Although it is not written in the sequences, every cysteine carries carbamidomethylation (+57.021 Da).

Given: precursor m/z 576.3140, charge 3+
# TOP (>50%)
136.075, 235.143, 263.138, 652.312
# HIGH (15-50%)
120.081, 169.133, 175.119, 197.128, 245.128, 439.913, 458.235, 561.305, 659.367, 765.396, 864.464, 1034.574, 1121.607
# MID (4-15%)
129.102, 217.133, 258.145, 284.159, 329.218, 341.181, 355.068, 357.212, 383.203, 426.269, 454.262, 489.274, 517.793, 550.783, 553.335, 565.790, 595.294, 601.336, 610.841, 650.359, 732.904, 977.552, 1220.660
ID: YVFPVSGLVIGHPADR
Confidence in the match: 0.99
Chemical formula: C81H123N21O21; Mass error: -0.0 ppm; Intensity explained: 94%; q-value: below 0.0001; Source protein: NADPH-FMN oxidoreductase (Nitroreductase) (BATR1942_20640, A0ABM5M4F0); Location: 154-169; Organism: Bacillus atrophaeus; Order taken from the database: Y1-V2, P13-D15
Explained peaks:
imm F 120.08
imm Y 136.08
internal PV-CO 169.13
y1 175.12
internal PV 197.13
a2 235.14
b2-H2O 245.13
internal SGL 258.15
b2 263.14
internal PVS 284.16
internal PVSG 341.18
internal VSGL 357.21
y7(2+) 383.20
y13(3+) 439.91
internal PVSGL 454.26
y4 458.24
y9(2+) 489.27
y10(2+) 517.79
internal PVSGLV 553.34
y11(2+) 561.31
y5 595.29
y12(2+) 610.84
y13-H2O(2+) 650.36
y6 652.31
y13(2+) 659.37
y14(2+) 732.90
y7 765.40
y8 864.46
y9 977.55
y10 1034.57
y11 1121.61
y12 1220.66

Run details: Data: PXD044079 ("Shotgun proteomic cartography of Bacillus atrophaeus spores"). The sample derives from Bacillus atrophaeus ATCC 9372. Recorded for this sample: strain: ATCC 9372; material: spores; extract: SDS-PAGE single band, trypsin digest. Proteolysis: trypsin. The spectra were recorded on Q Exactive HF.